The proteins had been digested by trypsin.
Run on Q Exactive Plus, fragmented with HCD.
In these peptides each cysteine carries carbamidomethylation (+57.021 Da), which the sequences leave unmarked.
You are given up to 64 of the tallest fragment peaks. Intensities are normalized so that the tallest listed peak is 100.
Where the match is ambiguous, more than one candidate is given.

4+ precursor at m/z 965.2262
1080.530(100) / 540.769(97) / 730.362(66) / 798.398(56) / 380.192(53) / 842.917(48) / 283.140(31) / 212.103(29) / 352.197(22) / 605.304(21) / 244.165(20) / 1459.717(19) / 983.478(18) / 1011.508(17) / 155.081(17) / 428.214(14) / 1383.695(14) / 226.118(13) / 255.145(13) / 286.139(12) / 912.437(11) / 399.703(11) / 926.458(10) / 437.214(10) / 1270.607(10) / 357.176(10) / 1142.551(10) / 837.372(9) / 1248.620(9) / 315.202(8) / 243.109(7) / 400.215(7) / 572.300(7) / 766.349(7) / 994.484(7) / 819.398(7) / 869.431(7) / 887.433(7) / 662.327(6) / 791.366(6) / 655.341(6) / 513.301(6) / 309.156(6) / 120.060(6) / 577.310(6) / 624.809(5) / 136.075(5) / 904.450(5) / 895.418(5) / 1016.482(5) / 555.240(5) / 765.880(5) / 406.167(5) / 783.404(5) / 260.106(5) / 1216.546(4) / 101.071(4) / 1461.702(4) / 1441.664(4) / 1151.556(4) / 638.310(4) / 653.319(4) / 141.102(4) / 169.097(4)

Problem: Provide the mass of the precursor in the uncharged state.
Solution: Neutral mass: 3856.876 Da; formula: (m/z − 1.00728) × 4.

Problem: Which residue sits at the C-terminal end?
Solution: Lysine, symbol K.

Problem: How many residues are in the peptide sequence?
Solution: Residue count: 40.

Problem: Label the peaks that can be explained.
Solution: y2 +PK = 244.165, y3 +A = 315.202, y6 +GAE = 572.300, y8 +PE = 798.398, y8(2+) = 399.703, y9 +A = 869.431, y10 +G = 926.458, y11 +G = 983.478, y12 +P = 1080.530, y12(2+) = 540.769, y14 +PA = 1248.620, y14(2+) = 624.809, y15(2+) +G = 653.319, y17 +PG = 1459.717, y17(2+) = 730.362, y18(2+) +A = 765.880, y20(2+) +PG = 842.917, b3 +DGI = 286.139, b4 +A = 357.176, b5 +A = 428.214, b7 +LN = 655.341, b8 +Q = 783.404, b9 +E = 912.437, b10 +V = 1011.508, b11 +M = 1142.551, b12 +Q = 1270.607, b13 +L = 1383.695, b7-NH3 = 638.310, b9-NH3 = 895.418, b10-NH3 = 994.484, AP-CO internal = 141.102, PG internal = 155.081, AP internal = 169.097, PGG internal = 212.103, QP internal = 226.118, NQ internal = 243.109, MQ internal = 260.106, QPG internal = 283.140, PGGP internal = 309.156, PGAPG internal = 380.192, PGAPGG internal = 437.214, PEGAEA internal = 555.240, imm(Q) = 101.071, imm(Y) = 136.075

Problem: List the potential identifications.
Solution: DGIAALNQEVMQLGQSLYNQPGAPGGPAPGGAPEGAEAPK - 99%

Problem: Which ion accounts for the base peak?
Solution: m/z 1080.530 is y12: the last 12 residues (PGGAPEGAEAPK), charge 1+.

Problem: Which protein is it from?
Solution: Uncharacterized protein (AXG93_1409s1230, A0A176WKT2), residues 656 to 695.

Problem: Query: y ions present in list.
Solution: y2, y3, y6, y8, y9, y10, y11, y12, y14, y15, y17, y18 and y20.